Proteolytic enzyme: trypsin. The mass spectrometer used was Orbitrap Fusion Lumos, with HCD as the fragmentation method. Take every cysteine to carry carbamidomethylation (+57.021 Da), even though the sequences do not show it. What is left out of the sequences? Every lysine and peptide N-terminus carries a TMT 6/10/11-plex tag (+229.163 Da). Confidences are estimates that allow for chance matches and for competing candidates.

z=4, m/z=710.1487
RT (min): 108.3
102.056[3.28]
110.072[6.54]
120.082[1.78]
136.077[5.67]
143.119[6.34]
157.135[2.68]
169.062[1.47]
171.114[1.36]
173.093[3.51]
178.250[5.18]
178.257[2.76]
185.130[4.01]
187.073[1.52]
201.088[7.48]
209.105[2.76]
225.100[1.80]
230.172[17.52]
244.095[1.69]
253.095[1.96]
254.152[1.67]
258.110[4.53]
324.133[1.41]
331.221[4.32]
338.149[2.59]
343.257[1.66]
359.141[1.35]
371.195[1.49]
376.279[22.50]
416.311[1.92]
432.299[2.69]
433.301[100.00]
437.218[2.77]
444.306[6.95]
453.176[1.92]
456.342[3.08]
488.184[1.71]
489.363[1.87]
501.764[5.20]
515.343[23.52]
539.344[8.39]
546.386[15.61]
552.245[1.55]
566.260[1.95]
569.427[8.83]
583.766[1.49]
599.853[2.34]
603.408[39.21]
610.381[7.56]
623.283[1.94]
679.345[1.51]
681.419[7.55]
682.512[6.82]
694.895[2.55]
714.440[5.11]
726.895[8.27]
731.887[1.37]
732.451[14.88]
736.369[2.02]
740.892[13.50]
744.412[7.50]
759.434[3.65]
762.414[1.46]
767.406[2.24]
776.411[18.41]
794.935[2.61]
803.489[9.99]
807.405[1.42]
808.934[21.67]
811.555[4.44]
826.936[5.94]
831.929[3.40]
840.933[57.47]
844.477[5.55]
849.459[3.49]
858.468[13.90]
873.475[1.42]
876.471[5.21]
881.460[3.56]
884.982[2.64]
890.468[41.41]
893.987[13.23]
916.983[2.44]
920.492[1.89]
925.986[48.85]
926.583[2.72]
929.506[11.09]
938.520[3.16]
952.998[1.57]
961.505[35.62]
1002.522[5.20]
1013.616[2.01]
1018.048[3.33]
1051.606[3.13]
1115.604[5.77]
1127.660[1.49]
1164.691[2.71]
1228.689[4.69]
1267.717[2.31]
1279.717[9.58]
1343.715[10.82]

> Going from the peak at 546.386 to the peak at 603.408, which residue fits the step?
The separation is 57.022, consistent with glycine (G) at residue mass 57.021.

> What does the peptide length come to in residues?
A total of 23 residues.

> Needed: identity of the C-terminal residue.
It is lysine (K).

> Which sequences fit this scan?
TIAPM(ox)NEILDHAEVAALAEGIGK, 99%

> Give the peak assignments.
102.056: immonium E | 110.072: immonium H | 143.119: int(VA-CO) | 157.135: int(IA-CO) | 169.062: int(EG-H2O) | 171.114: int(VA) | 173.093: int(AE-CO) | 185.130: int(IA) | 187.073: int(EG) | 201.088: int(AE) | 209.105: int(HA) | 225.100: int(DH-CO) | 230.172: cleaved tag | 244.095: int(NE) | 253.095: int(DH) | 258.110: int(AEG) | 324.133: int(DHA) | 331.221: b(1) | 338.149: int(HAE) | 359.141: int(PM(ox)N) | 371.195: int(AEVA) | 376.279: y(1) | 416.311: a(2) | 433.301: y(2) | 437.218: int(LDHA) | 444.306: b(2) | 453.176: int(DHAE) | 488.184: int(PM(ox)NE) | 515.343: b(3) | 546.386: y(3) | 603.408: y(4) | 714.440: y(5)-H2O | 731.887: b(11)-H2O(2+) | 732.451: y(5) | 740.892: b(11)(2+) | 759.434: b(5) | 767.406: b(12)-H2O(2+) | 776.411: b(12)(2+) | 803.489: y(6) | 831.929: b(13)-H2O(2+) | 840.933: b(13)(2+) | 873.475: b(6) | 881.460: b(14)-H2O(2+) | 890.468: b(14)(2+) | 916.983: b(15)-H2O(2+) | 925.986: b(15)(2+) | 938.520: b(7)-CH4SO | 952.998: b(16)-NH3(2+) | 961.505: b(16)(2+) | 1002.522: b(7) | 1018.048: b(17)(2+) | 1051.606: b(8)-CH4SO | 1115.604: b(8) | 1164.691: b(9)-CH4SO | 1228.689: b(9) | 1279.717: b(10)-CH4SO | 1343.715: b(10)

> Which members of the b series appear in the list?
b1, b2, b3, b5, b6, b7, b8, b9, b10, b11, b12, b13, b14, b15, b16 and b17.

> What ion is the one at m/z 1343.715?
Ion b(10) is the peak at m/z 1343.715: the first 10 residues (TIAPMNEILD), charge 1+.

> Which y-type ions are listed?
y1, y2, y3, y4, y5 and y6.

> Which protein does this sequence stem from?
L-seryl-tRNA(Sec) selenium transferase (selA, B8FUK2), residues 13 to 35.